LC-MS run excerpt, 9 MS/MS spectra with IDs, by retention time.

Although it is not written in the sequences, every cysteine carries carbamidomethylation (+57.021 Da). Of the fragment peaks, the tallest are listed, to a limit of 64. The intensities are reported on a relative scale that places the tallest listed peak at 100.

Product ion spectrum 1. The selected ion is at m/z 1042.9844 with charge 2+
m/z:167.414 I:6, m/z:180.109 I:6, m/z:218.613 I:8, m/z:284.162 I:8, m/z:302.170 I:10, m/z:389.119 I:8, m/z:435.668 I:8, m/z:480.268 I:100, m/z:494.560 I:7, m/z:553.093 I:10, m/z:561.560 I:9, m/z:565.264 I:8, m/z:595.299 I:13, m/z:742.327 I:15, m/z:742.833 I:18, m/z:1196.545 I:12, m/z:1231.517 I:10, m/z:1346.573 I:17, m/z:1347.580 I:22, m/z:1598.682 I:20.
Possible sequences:
- TTVLAN(deam)HCSEFIDDPHAR with an M+1 precursor, 0.85
- another sequence or form, 0.15
Calculated monoisotopic mass: 2082.9429 Da
Marked peaks: y4 480.268, y11 M+1 1347.580, y13 1598.682, y12++ M+1 742.833, y11 1346.573, y12++ 742.327, y5 595.299, b3 302.170, b3-H2O 284.162

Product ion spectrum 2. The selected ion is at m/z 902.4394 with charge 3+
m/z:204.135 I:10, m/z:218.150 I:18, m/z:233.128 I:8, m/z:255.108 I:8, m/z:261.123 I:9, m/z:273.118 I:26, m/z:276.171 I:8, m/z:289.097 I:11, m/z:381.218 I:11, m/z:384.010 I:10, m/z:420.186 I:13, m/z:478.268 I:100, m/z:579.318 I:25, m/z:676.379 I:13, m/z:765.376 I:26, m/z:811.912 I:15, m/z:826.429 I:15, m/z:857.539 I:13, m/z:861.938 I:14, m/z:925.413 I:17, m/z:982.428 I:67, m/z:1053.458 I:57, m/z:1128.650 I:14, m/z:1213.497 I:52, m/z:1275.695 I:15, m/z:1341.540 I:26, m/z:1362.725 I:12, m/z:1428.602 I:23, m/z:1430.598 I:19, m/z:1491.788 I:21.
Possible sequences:
- GSQFKKPLLEFSGACAGCGETPYAK with an M+2 precursor, 0.99
Calculated monoisotopic mass: 2702.2833 Da
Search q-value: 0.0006
Marked peaks: y4 478.268, y9 982.428, y10 1053.458, y11 1213.497, y13 1341.540, b3 273.118, y7 765.376, y5 579.318, y14 1428.602, y2 218.150, y8 925.413, b11 1275.695, b10 1128.650, b4 420.186, b6 676.379, b12 1362.725, y3 381.218, int. GAC 289.097, int. PY 261.123, b3-H2O 255.108, int. FK 276.171, int. PY-CO 233.128

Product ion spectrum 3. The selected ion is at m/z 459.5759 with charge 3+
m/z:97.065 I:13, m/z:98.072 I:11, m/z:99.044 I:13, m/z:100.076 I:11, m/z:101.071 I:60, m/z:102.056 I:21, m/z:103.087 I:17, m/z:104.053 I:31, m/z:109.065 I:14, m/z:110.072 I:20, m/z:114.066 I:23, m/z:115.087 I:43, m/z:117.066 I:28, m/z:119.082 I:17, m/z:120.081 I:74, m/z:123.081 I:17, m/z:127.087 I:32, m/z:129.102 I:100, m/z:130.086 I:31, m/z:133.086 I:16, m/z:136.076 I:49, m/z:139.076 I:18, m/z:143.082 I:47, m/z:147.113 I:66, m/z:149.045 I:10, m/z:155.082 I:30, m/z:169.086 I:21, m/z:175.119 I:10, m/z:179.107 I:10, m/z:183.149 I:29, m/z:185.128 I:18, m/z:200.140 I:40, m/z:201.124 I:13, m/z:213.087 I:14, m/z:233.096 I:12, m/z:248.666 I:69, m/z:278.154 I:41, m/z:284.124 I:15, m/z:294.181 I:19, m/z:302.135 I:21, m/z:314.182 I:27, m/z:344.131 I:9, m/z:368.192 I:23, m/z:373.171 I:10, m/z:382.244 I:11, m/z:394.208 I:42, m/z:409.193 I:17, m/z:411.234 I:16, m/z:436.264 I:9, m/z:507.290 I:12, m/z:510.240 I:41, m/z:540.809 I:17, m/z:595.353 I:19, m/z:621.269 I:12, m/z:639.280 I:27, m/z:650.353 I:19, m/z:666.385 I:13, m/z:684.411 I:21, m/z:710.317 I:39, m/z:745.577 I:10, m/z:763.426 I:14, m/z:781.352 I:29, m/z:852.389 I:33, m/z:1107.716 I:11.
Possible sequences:
- AKNPLAAAETMMK with an M+1 precursor, 0.99
Calculated monoisotopic mass: 1374.6999 Da
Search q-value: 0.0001
Marked peaks: y1-H2O 129.102, y1 147.113, b4-NH3 394.208, y4 510.240, y2 278.154, b2 200.140, y6 710.317, y8 852.389, y1-NH3 130.086, imm. M 104.053, y7 781.352, b3 314.182, y5 639.280, int. AET 302.135, imm. E 102.056, b6 595.353, y3 409.193, b4 411.234, int. AET-H2O 284.124, b7 666.385, b5-NH3 507.290, y5-H2O 621.269, int. AAET 373.171

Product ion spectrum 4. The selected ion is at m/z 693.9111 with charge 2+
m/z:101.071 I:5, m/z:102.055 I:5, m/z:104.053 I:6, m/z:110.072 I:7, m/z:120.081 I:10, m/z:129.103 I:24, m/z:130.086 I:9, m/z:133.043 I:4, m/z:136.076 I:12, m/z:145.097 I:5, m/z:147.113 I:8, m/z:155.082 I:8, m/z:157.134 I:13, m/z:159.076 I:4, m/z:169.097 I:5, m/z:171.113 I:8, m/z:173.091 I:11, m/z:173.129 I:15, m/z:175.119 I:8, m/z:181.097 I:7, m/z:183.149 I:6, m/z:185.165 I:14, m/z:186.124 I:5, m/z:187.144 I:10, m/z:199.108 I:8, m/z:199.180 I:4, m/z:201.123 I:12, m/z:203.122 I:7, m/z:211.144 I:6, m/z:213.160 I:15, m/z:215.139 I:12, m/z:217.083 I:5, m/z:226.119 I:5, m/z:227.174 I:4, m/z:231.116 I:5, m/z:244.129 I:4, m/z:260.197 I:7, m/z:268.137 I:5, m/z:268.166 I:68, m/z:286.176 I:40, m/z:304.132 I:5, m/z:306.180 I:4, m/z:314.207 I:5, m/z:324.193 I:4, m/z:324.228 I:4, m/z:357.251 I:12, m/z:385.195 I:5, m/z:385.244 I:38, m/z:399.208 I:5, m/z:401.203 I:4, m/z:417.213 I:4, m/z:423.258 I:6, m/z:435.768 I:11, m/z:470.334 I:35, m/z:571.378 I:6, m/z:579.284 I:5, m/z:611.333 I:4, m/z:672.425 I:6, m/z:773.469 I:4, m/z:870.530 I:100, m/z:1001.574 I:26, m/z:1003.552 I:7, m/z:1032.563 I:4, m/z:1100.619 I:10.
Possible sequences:
- ATIVMPTTTPLLK with an M+1 precursor, 0.99
Calculated monoisotopic mass: 1384.8000 Da
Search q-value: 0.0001
Marked peaks: y8 870.530, b3-H2O 268.166, b3 286.176, b4 385.244, y4 470.334, y9 1001.574, y1-H2O 129.103, int. IV 213.160, int. IV-CO 185.165, a4 357.251, int. TI 215.139, y8++ 435.768, b2 173.091, int. TI-CO 187.144, y1-NH3 130.086, int. PT 199.108, y1 147.113, int. PT-CO 171.113, b2-H2O 155.082, int. VM-CO 203.122, int. PT-H2O 181.097, y2 260.197, int. PL 211.144, imm. M 104.053, y5 571.378, y6 672.425, int. PL-CO 183.149, int. VM 231.116, int. TIV 314.207, a2 145.097, y7 773.469, int. LL-CO 199.180, int. LL 227.174, int. PLL 324.228, int. PTTT 401.203

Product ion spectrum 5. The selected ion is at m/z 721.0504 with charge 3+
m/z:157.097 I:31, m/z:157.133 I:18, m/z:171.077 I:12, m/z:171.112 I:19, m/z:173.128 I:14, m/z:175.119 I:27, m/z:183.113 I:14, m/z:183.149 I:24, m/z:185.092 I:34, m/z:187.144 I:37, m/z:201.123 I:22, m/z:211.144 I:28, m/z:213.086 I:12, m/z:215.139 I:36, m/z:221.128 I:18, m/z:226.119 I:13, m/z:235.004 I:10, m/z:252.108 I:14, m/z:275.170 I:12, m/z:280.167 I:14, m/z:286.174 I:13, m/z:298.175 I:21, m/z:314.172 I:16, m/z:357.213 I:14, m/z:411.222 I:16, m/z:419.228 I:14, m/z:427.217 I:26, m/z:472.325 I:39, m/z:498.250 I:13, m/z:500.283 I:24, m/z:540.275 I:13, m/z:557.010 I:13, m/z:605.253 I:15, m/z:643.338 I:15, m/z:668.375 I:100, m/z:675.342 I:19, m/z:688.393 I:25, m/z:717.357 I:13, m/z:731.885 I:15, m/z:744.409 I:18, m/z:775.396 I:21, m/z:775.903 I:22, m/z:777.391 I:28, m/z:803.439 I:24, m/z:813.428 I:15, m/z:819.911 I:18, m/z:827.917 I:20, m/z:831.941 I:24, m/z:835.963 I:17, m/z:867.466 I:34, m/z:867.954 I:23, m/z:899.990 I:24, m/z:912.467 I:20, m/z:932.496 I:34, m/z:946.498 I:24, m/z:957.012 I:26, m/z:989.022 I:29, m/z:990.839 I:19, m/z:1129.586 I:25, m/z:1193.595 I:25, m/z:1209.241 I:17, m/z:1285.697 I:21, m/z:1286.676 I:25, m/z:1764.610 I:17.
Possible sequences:
- SPLEALSIGVDM(ox)KDTDIALR with an M+1 precursor, 0.99
Calculated monoisotopic mass: 2159.1144 Da
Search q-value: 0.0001
Marked peaks: y4 472.325, y16++ 867.466, b2 185.092, a2 157.097, y1 175.119, b4 427.217, y10-CH4SO 1129.586, y6 688.393, y10 1193.595, y15++ 831.941, y7 803.439, y14++ M+1 775.903, b3 298.175, y14++ 775.396, y12++ 675.342, int. LEA 314.172, int. PLEA 411.222, y13++ 731.885, y12-CH4SO++ 643.338, b3-H2O 280.167, int. SIGV 357.213, b5 498.250

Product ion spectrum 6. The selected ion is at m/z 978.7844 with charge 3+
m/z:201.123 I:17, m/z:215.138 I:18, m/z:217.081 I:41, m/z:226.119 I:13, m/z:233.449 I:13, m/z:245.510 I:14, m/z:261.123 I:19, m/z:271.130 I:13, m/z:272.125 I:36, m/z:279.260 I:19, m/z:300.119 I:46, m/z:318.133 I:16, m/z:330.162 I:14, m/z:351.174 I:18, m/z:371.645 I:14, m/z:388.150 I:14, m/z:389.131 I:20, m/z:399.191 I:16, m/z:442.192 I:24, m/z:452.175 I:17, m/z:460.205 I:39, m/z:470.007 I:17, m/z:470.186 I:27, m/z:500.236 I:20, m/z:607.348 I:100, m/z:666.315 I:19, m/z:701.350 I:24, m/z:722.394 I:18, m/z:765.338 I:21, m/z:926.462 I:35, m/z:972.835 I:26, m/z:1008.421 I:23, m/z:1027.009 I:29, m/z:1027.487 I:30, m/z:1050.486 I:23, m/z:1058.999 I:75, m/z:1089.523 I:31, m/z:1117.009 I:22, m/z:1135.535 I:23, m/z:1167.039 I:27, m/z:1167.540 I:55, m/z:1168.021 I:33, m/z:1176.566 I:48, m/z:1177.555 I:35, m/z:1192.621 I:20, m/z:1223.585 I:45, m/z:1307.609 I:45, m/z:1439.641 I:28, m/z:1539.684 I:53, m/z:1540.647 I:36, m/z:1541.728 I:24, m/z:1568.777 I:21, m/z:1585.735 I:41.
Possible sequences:
- SEN(deam)GVITDPFSLSPEHTIQDADDLM(ox)GK with an M+1 precursor, 0.85
- another sequence or form, 0.15
Calculated monoisotopic mass: 2932.3284 Da
Marked peaks: y19++ 1058.999, y21++ M+1 1167.540, y22++ 1223.585, b2 217.081, y14 1585.735, int. N(deam)GV 272.125, b19++ 1027.487, y21++ 1167.039, b5-H2O 470.186, y7-CH4SO 701.350, y19-NH3++ 1050.486, y9 1008.421, y7 765.338, b4 389.131, y3 351.174

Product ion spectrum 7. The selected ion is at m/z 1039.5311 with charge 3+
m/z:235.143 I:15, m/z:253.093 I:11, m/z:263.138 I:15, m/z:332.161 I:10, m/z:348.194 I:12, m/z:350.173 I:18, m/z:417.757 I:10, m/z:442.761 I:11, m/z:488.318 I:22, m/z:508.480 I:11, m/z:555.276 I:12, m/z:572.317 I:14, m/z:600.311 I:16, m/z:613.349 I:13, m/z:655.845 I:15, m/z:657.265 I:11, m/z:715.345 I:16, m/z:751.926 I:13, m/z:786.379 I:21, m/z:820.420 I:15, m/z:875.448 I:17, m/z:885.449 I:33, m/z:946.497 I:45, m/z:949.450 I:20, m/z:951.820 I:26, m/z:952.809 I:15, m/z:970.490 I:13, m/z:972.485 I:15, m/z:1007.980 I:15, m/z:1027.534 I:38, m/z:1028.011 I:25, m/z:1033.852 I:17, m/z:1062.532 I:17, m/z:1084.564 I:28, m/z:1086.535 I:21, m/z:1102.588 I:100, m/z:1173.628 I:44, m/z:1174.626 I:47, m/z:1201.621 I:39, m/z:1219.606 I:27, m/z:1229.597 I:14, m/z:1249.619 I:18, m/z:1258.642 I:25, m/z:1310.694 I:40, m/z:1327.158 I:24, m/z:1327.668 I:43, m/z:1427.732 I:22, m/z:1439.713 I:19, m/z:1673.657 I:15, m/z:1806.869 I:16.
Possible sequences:
- YVSLHDAYISVVESLEHAGVANSADVTIR with an M+1 precursor, 0.99
Calculated monoisotopic mass: 3114.5622 Da
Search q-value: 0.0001
Marked peaks: y11 1102.588, y12 M+1 1174.626, y9 946.497, y12 1173.628, y25++ M+1 1327.668, y13 1310.694, y20++ 1027.534, y11-H2O 1084.564, y27+++ 951.820, y24++ 1258.642, y25++ 1327.158, y4 488.318, b7 786.379, b8 949.450, y14 1439.713, b3 350.173, y24-H2O++ 1249.619, y8 875.448, b9 1062.532, b5 600.311, b6 715.345, a2 235.143, y16++ 820.420, b2 263.138, y13++ 655.845, a5 572.317, int. AYI 348.194, int. HD 253.093, b3-H2O 332.161

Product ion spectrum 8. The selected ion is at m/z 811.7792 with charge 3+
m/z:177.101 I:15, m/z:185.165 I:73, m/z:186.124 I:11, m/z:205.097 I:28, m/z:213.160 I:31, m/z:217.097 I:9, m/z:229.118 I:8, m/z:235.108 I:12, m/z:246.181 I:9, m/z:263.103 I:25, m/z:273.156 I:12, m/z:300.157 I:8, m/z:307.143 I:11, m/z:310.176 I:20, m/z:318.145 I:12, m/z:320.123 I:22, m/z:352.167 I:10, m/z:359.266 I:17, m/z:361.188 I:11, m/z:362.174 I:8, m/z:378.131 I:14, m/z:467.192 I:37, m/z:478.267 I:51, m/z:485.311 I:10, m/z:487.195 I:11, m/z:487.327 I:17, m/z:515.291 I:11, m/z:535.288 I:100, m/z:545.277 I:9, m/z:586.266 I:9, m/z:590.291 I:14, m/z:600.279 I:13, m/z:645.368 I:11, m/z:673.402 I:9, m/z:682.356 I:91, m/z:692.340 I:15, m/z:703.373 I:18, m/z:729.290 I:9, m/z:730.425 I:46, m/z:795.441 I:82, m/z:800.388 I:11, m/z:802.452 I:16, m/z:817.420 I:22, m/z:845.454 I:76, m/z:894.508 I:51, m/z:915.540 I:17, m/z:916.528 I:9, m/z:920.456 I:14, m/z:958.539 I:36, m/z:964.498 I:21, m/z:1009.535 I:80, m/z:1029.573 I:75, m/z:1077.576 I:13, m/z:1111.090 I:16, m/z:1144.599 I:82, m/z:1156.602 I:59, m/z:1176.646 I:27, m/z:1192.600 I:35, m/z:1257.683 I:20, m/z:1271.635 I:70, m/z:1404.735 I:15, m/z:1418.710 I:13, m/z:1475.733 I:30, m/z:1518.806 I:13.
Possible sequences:
- VLSGKPGYINFLDALN(deam)GWQLVK, 0.99
Calculated monoisotopic mass: 2432.3104 Da
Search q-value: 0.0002
Marked peaks: y10 1144.599, y7 845.454, b10 1029.573, a2 185.165, y6 730.425, y8 958.539, b2 213.160, b11 1176.646, y11 1257.683, y4 487.327, b9 915.540, y3 359.266, b8 802.452, y20++ 1111.090, b13 1404.735, int. PGYINF 692.340, y13 1518.806, int. PGY 318.145, int. SGK 273.156, int. N(deam)GWQ 487.195, b10++ 515.291, b12++ 645.368, b5 485.311, int. PGYIN 545.277, y5 673.402, y2 246.181, int. LDA 300.157

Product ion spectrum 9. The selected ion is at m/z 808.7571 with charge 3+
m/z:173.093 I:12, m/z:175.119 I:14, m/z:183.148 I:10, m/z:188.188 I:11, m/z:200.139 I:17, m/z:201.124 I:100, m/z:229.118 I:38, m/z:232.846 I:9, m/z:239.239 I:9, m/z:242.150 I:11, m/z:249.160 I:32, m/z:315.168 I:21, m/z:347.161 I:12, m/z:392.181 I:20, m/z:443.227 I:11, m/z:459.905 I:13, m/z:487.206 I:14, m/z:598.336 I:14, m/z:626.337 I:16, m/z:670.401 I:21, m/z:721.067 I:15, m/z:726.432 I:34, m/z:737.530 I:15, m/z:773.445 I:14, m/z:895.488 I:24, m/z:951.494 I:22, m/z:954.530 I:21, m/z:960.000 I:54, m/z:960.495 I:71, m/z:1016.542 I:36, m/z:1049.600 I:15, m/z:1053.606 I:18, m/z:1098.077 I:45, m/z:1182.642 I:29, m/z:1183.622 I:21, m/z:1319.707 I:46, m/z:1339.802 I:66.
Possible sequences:
- DIYIEEDLLHEVIDKYFIR with an M+1 precursor, 0.99
Calculated monoisotopic mass: 2422.2420 Da
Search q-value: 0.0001
Marked peaks: a2 201.124, y15++ M+1 960.495, y15++ 960.000, y10 1319.707, y17++ 1098.077, b2 229.118, y16++ 1016.542, y5 726.432, y9 1182.642, y14++ 895.488, y15-NH3++ 951.494, y7 954.530, b3 392.181, y8 1053.606, y1 175.119, int. IEED 487.206, y12++ 773.445, y4 598.336

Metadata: Organisms in this study: Anaerostipes caccae and Pseudoramibacter alactolyticus. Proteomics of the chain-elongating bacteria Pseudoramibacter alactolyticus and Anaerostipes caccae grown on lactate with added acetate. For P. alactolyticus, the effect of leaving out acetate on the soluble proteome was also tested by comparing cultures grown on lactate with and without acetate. Experimental condition: material: cells; time: mid-exponential phase. Proteolytic enzyme: trypsin. Acquisition: HCD on Q Exactive.